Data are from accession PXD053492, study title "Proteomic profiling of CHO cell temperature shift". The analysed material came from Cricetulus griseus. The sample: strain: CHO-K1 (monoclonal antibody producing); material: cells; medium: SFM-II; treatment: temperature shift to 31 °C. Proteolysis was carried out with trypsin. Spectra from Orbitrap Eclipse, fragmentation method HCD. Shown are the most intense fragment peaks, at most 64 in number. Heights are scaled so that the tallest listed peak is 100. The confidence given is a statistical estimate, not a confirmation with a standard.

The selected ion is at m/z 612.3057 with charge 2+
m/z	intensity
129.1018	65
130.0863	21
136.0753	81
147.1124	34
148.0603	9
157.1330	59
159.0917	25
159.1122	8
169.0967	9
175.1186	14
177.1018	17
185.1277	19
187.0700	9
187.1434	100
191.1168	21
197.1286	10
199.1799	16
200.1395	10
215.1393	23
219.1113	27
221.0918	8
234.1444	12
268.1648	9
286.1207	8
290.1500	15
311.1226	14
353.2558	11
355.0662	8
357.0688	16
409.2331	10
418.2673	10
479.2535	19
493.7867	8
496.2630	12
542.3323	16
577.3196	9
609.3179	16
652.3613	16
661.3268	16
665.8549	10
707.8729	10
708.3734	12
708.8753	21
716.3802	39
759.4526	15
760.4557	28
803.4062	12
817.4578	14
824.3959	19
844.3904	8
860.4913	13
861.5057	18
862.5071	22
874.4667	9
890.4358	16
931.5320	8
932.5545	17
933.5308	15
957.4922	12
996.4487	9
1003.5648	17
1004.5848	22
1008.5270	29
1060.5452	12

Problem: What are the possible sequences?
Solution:
1. YGEGNWVAISK | 99%

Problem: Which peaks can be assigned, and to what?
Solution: 147.1124: y1+; 234.1444: y2+; 418.2673: y4+; 817.4578: y7+; 409.2331: y7++; 874.4667: y8+; 1060.5452: y10+; 221.0918: b2+; 129.1018: y1-H2O+; 130.0863: y1-NH3+; 136.0753: imm(Y); 159.0917: imm(W)

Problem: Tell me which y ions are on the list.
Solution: y1, y2, y4, y7, y8 and y10.